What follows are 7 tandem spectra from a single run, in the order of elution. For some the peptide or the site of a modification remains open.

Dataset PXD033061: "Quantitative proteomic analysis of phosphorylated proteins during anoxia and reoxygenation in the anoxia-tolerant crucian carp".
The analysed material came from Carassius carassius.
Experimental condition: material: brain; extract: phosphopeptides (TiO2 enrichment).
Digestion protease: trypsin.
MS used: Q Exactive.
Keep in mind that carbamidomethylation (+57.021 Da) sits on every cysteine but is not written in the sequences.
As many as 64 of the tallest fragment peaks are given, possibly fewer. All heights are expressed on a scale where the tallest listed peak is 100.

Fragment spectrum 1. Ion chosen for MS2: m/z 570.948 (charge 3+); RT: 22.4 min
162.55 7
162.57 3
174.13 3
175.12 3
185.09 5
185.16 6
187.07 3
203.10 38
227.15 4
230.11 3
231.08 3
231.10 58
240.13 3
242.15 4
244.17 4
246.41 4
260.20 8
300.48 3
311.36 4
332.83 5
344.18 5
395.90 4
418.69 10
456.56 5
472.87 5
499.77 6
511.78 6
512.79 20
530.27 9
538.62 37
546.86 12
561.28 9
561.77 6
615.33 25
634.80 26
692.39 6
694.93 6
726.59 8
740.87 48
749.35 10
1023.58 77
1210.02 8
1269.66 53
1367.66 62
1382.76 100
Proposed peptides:
1) TEIVSDRKS(ph)PEELK (confidence 0.50)
2) TEIVS(ph)DRKSPEELK (confidence 0.20)
Explained peaks (top candidate): a2 (203.10), b2 (231.10), y2 (260.20), b3 (344.18), y11^3 (456.56), b9-H3PO4^2 (499.77), y5 (615.33), y10^2 (634.80), y12^2 (740.87), y11-H3PO4 (1269.66), y11 (1367.66), y12-H3PO4 (1382.76)

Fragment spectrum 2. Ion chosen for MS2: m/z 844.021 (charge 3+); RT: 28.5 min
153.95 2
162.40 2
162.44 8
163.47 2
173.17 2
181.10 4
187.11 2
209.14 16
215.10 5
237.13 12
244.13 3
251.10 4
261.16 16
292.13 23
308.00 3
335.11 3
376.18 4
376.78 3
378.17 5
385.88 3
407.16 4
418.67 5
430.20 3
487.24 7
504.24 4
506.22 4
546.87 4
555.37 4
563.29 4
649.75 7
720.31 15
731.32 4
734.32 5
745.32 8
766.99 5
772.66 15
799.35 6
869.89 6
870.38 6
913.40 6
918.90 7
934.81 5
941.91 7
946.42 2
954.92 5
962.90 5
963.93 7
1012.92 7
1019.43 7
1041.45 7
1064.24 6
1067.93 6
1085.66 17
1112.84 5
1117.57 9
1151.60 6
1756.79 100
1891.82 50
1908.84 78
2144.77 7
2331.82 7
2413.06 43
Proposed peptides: unassigned

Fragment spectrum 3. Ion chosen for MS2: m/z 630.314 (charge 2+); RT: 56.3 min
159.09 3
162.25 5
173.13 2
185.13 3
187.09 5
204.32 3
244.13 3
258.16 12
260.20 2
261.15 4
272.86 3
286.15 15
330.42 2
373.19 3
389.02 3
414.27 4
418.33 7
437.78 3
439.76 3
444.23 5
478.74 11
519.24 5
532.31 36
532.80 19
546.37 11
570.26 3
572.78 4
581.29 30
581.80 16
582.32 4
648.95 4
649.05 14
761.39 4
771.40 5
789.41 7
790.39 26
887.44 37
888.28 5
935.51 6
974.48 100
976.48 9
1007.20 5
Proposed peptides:
1) VWSPTGIEENK (confidence 0.55)
Explained peaks: immonium W (159.09), y2-NH3 (244.13), a2 (258.16), y2 (261.15), b2 (286.15), b3 (373.19), y8^2 (444.23), y9-H2O^2 (478.74), y4 (519.24), y7 (790.39), y8 (887.44), y9 (974.48)

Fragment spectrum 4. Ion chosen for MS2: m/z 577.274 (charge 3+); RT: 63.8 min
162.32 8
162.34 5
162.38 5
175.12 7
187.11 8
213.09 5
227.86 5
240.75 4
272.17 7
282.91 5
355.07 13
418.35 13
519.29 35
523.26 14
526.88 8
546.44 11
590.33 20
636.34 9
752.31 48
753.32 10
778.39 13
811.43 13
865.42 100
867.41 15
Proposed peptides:
1) SRS(ph)LNNISGMAGSSLR (confidence 0.50)
2) S(ph)RSLNNISGMAGSSLR (confidence 0.35)
Explained peaks (top candidate): y1 (175.12), y5 (519.29), y6 (590.33), b6 (752.31), y8 (778.39), y9 (865.42)

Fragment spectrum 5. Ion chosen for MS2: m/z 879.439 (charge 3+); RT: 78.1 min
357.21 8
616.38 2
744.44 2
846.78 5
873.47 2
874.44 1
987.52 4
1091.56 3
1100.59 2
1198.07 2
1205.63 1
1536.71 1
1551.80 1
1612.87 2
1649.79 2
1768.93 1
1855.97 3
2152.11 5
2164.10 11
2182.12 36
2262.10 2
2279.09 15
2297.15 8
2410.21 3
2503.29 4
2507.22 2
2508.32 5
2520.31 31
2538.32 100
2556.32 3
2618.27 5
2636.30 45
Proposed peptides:
1) KLDPTQSSS(ph)RENLLNEQGSIALR (confidence 0.30)
2) KLDPTQSS(ph)SRENLLNEQGSIALR (confidence 0.30)
3) KLDPTQS(ph)SSRENLLNEQGSIALR (confidence 0.25)
4) KLDPT(ph)QSSSRENLLNEQGSIALR (confidence 0.15)
Explained peaks (top candidate): b3 (357.21), y6 (616.38), y7 (744.44), precursor-H3PO4^3 (846.78), y8 (873.47), y9 (987.52), y20-H3PO4^2 (1091.56), y10 (1100.59), y21^2 (1198.07), y22-H3PO4^2 (1205.63), b13 (1536.71), b14-H3PO4 (1551.80), y14 (1612.87), b14 (1649.79), y16-H3PO4 (1768.93), y17-H3PO4 (1855.97), y20-H3PO4 (2182.12), y20-H2O (2262.10), y21-H3PO4 (2297.15), y22-H3PO4 (2410.21), precursor (2636.30)

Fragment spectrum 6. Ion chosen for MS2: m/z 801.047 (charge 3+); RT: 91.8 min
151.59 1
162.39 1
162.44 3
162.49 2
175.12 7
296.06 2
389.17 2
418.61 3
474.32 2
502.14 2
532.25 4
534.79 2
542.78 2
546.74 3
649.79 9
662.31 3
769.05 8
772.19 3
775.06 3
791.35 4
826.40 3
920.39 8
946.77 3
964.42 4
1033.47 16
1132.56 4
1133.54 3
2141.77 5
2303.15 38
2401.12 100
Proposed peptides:
1) RGSINS(ph)ISSVTSVLEEKDEDR (confidence 0.25)
2) RGS(ph)INSISSVTSVLEEKDEDR (confidence 0.25)
3) RGSINSIS(ph)SVTSVLEEKDEDR (confidence 0.15)
4) RGSINSISS(ph)VTSVLEEKDEDR (confidence 0.10)
Explained peaks (top candidate): y1 (175.12), b10-H2O^2 (532.25), b11-H3PO4^2 (542.78), y5 (662.31), y6 (791.35), y7 (920.39), b9-H2O (964.42), y8 (1033.47), y9 (1132.56), precursor (2401.12)

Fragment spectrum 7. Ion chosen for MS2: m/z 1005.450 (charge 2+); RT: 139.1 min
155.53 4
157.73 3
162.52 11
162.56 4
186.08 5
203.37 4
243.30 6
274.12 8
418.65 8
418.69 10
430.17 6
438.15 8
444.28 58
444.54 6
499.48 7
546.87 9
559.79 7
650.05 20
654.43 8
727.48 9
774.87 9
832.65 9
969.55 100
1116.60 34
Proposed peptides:
1) SSSFGSS(ph)SSFPMSPIPSIK (confidence 0.10)
2) S(ph)SSFGSSSSFPMSPIPSIK (confidence 0.10)
3) SSSFGS(ph)SSSFPMSPIPSIK (confidence 0.10)
4) SSSFGSSS(ph)SFPMSPIPSIK (confidence 0.05)
Explained peaks (top candidate): y4 (444.28), y6 (654.43), y9 (969.55), y10 (1116.60)